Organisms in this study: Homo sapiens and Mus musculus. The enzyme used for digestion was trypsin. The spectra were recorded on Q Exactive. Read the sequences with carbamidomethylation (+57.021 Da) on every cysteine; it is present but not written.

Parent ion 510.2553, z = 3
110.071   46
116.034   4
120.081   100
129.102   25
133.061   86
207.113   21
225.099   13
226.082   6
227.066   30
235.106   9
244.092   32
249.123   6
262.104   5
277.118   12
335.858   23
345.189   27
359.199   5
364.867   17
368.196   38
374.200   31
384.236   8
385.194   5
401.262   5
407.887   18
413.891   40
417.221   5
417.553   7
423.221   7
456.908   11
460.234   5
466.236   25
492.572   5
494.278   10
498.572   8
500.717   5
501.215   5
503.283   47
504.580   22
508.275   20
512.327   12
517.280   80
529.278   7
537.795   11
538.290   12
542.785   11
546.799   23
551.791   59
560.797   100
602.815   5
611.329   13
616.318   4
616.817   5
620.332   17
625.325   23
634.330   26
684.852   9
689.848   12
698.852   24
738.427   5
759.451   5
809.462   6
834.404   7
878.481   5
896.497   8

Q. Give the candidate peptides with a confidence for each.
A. {"GGLRKPEASHSFEN": "very high"}

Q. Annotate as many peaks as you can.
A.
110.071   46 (immonium H)
116.034   4 (y1-NH3)
120.081   100 (immonium F)
129.102   25 (none)
133.061   86 (y1)
207.113   21 (internal SF-CO)
225.099   13 (internal SH)
226.082   6 (none)
227.066   30 (none)
235.106   9 (internal SF)
244.092   32 (y2-H2O)
249.123   6 (internal FE-CO)
262.104   5 (y2)
277.118   12 (internal FE)
335.858   23 (none)
345.189   27 (none)
359.199   5 (none)
364.867   17 (none)
368.196   38 (none)
374.200   31 (none)
384.236   8 (b4)
385.194   5 (none)
401.262   5 (none)
407.887   18 (none)
413.891   40 (none)
417.221   5 (none)
417.553   7 (none)
423.221   7 (none)
456.908   11 (none)
460.234   5 (none)
466.236   25 (none)
492.572   5 (none)
494.278   10 (none)
498.572   8 (none)
500.717   5 (none)
501.215   5 (none)
503.283   47 (none)
504.580   22 (p-NH3+++)
508.275   20 (b10-H2O++)
512.327   12 (b5)
517.280   80 (b10++)
529.278   7 (none)
537.795   11 (none)
538.290   12 (none)
542.785   11 (none)
546.799   23 (none)
551.791   59 (b11-H2O++)
560.797   100 (b11++)
602.815   5 (none)
611.329   13 (none)
616.318   4 (none)
616.817   5 (none)
620.332   17 (none)
625.325   23 (b12-H2O++)
634.330   26 (b12++)
684.852   9 (none)
689.848   12 (b13-H2O++)
698.852   24 (b13++)
738.427   5 (b7)
759.451   5 (none)
809.462   6 (b8)
834.404   7 (none)
878.481   5 (b9-H2O)
896.497   8 (b9)

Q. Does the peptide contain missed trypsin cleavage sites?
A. Missed after R4; count 1.

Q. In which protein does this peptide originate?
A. Isoform 2 of NADH dehydrogenase [ubiquinone] flavoprotein 3, mitochondrial (NDUFV3, P56181-2, Homo sapiens), residues 183 to 196.

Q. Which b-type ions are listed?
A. b4, b5, b7, b8, b9, b10, b11, b12 and b13.